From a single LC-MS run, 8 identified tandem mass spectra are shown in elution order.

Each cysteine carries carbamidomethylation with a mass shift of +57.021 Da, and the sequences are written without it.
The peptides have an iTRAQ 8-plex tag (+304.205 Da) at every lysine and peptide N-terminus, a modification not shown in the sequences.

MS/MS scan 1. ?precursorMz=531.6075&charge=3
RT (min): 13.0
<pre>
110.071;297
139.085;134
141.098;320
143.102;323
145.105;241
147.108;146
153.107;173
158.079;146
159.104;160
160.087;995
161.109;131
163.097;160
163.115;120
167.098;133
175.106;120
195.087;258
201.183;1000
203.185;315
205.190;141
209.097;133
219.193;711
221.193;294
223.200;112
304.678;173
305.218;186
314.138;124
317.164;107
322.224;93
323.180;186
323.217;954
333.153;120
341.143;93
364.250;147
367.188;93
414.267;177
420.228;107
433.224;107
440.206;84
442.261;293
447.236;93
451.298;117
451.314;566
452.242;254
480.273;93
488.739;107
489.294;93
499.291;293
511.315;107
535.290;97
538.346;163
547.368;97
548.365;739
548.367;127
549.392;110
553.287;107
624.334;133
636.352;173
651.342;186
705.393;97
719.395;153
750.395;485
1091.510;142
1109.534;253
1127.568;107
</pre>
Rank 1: M(ox)TAMDNASK
Assignment confidence: very likely, 90%
Runners-up: none in contention
Elemental formula: C51[13C]14H113N17[15N]2O22S2; Precursor error: -9.6 ppm; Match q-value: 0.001; Protein: ATP synthase F(1) complex subunit gamma, mitochondrial (Atp5f1c, Q91VR2); Order taken from the database: M4-A7
Peak labels: {"y1+": 451.314, "b1+": 452.242, "b2-CH4SO+": 489.294, "b2-H2O+": 535.290, "y2+": 538.346, "b2+": 553.287, "b3+": 624.334}

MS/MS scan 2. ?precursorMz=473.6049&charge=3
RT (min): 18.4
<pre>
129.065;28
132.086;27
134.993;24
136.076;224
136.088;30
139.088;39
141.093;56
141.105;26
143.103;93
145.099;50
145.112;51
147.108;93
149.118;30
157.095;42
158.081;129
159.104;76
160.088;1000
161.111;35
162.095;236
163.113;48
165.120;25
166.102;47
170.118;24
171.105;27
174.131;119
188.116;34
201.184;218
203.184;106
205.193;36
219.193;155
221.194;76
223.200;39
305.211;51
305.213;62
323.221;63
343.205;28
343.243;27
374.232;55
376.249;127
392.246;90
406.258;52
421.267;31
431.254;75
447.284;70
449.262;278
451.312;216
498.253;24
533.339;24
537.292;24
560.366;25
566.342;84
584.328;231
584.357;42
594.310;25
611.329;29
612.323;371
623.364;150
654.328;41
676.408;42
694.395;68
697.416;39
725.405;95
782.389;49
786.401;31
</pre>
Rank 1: SGYLAGDK
Assignment confidence: near certain, 99%
Runners-up: none in contention
Elemental formula: C49[13C]14H103N15[15N]2O19; Precursor error: -6.9 ppm; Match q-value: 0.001; Protein: Moesin (Msn, P26041); Order taken from the database: none
Peak labels: {"imm Y": 136.076, "tag ion": 305.211, "b1+": 392.246, "a2+": 421.267, "b2-H2O+": 431.254, "b2+": 449.262, "y1+": 451.312, "y2+": 566.342, "a3+": 584.328, "b3-H2O+": 594.310, "b3+": 612.323, "y3+": 623.364, "y4+": 694.395, "a4+": 697.416, "b4+": 725.405}

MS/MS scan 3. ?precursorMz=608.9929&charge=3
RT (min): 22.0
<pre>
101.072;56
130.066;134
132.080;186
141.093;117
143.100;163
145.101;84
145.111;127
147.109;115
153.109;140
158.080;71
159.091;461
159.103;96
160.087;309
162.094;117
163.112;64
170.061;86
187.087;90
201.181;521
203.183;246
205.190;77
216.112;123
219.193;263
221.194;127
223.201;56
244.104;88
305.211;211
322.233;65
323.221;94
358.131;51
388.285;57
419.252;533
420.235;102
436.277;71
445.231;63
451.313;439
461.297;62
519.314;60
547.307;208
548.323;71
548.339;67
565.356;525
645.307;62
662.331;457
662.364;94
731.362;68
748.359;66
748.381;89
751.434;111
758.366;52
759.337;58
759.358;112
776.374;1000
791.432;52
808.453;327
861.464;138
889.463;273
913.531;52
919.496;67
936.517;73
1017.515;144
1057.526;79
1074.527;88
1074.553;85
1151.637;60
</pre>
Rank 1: NQDNLQGWNK
Assignment confidence: near certain, 99%
Runners-up: none in contention
Elemental formula: C65[13C]14H125N23[15N]2O24; Precursor error: -9.4 ppm; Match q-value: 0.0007; Protein: UMP-CMP kinase (Cmpk1, Q9DBP5); Order taken from the database: none
Peak labels: {"imm W": 159.091, "internal-GW-CO": 216.112, "internal-GW": 244.104, "tag ion": 305.211, "internal-QDN": 358.131, "b1+": 419.252, "y1+": 451.313, "a2+": 519.314, "b2+": 547.307, "y2-NH3+": 548.323, "y2+": 565.356, "b3-NH3+": 645.307, "b3+": 662.331, "a4+": 748.381, "y3+": 751.434, "b4-H2O+": 758.366, "b4-NH3+": 759.358, "b4+": 776.374, "y4-NH3+": 791.432, "y4+": 808.453, "a5+": 861.464, "b5+": 889.463, "y5-NH3+": 919.496, "y5+": 936.517, "b6+": 1017.515, "b7-NH3+": 1057.526, "b7+": 1074.553}

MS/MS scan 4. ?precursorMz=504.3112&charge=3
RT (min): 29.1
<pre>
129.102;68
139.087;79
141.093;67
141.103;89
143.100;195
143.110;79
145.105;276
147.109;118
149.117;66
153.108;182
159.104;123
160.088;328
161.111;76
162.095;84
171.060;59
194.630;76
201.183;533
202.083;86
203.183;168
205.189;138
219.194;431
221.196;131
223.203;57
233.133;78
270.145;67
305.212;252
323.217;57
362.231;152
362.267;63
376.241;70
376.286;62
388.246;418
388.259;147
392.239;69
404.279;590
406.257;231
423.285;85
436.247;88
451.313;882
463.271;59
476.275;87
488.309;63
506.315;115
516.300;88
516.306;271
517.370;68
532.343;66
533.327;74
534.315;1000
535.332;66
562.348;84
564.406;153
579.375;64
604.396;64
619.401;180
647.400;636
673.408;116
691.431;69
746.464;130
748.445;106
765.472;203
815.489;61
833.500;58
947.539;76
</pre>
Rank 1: TQLVSNLK
Assignment confidence: near certain, 99%
Runners-up: none in contention
Elemental formula: C53[13C]14H119N17[15N]2O19; Precursor error: -14.7 ppm; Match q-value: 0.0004; Protein: Aspartate aminotransferase, mitochondrial (Got2, P05202); Order taken from the database: none
Peak labels: {"tag ion": 305.212, "b1+": 406.257, "y1+": 451.313, "a2+": 506.315, "b2-H2O+": 516.306, "b2+": 534.315, "y2+": 564.406, "a3+": 619.401, "b3+": 647.400, "b4+": 746.464, "y4-NH3+": 748.445, "y4+": 765.472, "b5-H2O+": 815.489, "b5+": 833.500, "b6+": 947.539}

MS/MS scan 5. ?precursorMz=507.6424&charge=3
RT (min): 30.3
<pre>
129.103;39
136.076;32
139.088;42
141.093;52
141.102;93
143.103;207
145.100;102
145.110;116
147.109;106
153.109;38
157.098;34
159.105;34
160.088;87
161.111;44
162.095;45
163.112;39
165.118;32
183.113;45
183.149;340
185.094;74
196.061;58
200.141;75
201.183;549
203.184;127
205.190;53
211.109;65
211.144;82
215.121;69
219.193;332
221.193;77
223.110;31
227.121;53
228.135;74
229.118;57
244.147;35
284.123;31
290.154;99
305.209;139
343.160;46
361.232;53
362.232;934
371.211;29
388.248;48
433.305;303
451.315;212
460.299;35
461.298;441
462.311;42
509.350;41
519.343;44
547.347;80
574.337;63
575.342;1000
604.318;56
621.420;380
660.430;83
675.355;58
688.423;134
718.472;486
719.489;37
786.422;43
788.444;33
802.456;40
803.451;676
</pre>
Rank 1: GVNLDPLGK
Assignment confidence: near certain, 99%
Runners-up: none in contention
Elemental formula: C54[13C]14H117N17[15N]2O19; Precursor error: -8.5 ppm; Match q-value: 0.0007; Protein: 28S rRNA (cytosine-C(5))-methyltransferase (Nop2, Q922K7); Order taken from the database: L7-G8
Peak labels: {"internal-PL-CO": 183.149, "internal-PL": 211.144, "internal-NL": 228.135, "internal-LD": 229.118, "tag ion": 305.209, "internal-NLD": 343.160, "b1+": 362.232, "a2+": 433.305, "y1+": 451.315, "b2+": 461.298, "a3+": 547.347, "b3+": 575.342, "y3+": 621.420, "a4+": 660.430, "b4+": 688.423, "y4+": 718.472, "b5-NH3+": 786.422, "b5+": 803.451}

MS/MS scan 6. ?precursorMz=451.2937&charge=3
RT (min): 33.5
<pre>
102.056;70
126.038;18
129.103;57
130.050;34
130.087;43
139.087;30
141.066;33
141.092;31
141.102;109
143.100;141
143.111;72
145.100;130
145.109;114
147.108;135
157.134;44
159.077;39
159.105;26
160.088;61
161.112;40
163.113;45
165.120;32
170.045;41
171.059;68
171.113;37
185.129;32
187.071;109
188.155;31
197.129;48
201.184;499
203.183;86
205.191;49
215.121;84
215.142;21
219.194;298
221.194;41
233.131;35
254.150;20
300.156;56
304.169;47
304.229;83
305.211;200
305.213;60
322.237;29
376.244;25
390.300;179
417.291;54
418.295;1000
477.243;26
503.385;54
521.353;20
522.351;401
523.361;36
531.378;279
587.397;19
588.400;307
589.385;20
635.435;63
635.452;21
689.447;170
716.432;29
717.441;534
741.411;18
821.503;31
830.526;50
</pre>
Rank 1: LIGELAK
Assignment confidence: very likely, 85%
Runners-up: LLADLAK [long shot, 10%]
The evidence is split between these peptides.
Elemental formula: C48[13C]14H110N14[15N]2O16; Precursor error: -7.6 ppm; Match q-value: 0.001; Protein: Protein S100-A13 (S100a13, P97352); Order taken from the database: A6-K7
Peak labels, taking the likeliest candidate: {"imm E": 102.056, "internal-LA-CO": 157.134, "internal-GE-CO": 159.077, "internal-IG": 171.113, "internal-LA": 185.129, "internal-GE": 187.071, "internal-IGE": 300.156, "tag ion": 305.211, "a1+": 390.300, "b1+": 418.295, "a2+": 503.385, "y2+": 522.351, "b2+": 531.378, "b3+": 588.400, "y3+": 635.435, "a4+": 689.447, "b4+": 717.441, "y5+": 821.503, "b5+": 830.526}

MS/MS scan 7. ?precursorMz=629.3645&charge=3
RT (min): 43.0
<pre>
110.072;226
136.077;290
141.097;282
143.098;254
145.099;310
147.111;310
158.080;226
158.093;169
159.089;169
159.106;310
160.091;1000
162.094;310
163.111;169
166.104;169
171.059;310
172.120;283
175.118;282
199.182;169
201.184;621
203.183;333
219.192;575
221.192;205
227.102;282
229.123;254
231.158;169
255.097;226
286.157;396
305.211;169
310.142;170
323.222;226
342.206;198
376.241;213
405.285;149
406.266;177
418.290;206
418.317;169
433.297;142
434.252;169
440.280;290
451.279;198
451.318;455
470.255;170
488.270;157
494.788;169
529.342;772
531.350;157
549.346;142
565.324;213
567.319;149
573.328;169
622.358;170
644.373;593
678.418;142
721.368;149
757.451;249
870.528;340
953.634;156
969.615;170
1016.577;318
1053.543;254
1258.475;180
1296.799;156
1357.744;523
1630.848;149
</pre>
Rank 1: ERPETVLIDLIQR
Assignment confidence: near certain, 99%
Runners-up: none in contention
Elemental formula: C76[13C]7H144N23[15N]O25; Precursor error: -11.8 ppm; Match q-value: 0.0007; Protein: Serine/threonine-protein kinase TAO1 (Taok1, Q5F2E8); Order taken from the database: R2-T5, L10-Q12
Peak labels: {"y1-NH3+": 158.093, "y1+": 175.118, "tag ion": 305.211, "a1+": 406.266, "b1+": 434.252, "internal-DLIQ": 470.255, "y4+": 529.342, "b7++": 565.324, "b2-NH3+": 573.328, "y5+": 644.373, "y6+": 757.451, "y7+": 870.528, "y8+": 969.615, "b6+": 1016.577, "b9+": 1357.744}

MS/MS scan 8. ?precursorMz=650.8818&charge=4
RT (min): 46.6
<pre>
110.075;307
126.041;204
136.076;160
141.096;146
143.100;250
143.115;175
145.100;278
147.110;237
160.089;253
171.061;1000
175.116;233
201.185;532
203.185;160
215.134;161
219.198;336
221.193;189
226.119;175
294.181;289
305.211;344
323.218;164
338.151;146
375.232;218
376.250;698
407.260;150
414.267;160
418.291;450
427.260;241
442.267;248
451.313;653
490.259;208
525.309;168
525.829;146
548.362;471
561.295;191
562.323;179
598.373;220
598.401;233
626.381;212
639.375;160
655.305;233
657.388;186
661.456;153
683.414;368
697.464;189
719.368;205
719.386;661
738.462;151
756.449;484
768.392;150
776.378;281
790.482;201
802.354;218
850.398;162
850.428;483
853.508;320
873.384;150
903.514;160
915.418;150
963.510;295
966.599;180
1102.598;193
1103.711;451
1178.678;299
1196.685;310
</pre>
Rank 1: APPSVFAQVPQAPPVLVFK
Assignment confidence: very likely, 90%
Runners-up: none in contention
Elemental formula: C111[13C]14H198N28[15N]2O29; Precursor error: -14.2 ppm; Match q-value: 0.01; Protein: Aspartate aminotransferase, cytoplasmic (Got1, P05201); Order taken from the database: P2-S4, A7-Q8, V9-A12, P13-L16
Peak labels: {"tag ion": 305.211, "b1+": 376.250, "y1+": 451.313, "y2+": 598.373, "b4-H2O+": 639.375, "b4+": 657.388, "y3+": 697.464, "b5+": 756.449, "b6+": 903.514, "b8+": 1102.598, "y7+": 1103.711}

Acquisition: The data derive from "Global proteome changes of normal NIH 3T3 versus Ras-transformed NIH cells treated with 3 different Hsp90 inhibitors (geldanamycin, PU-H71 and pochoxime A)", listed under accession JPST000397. The sample was obtained from Mus musculus. Sample conditions: material: cultured fibroblast cells; time: 24 h treatment; medium: DMEM with 10% fetal bovine serum; mixed in run: normal NIH-3T3 and Ras-transformed NIH-3T3 cells treated with vehicle (DMSO), geldanamycin, PU-H71 or pochoxime A. The digesting enzyme was trypsin. Analysis was carried out on TripleTOF 5600.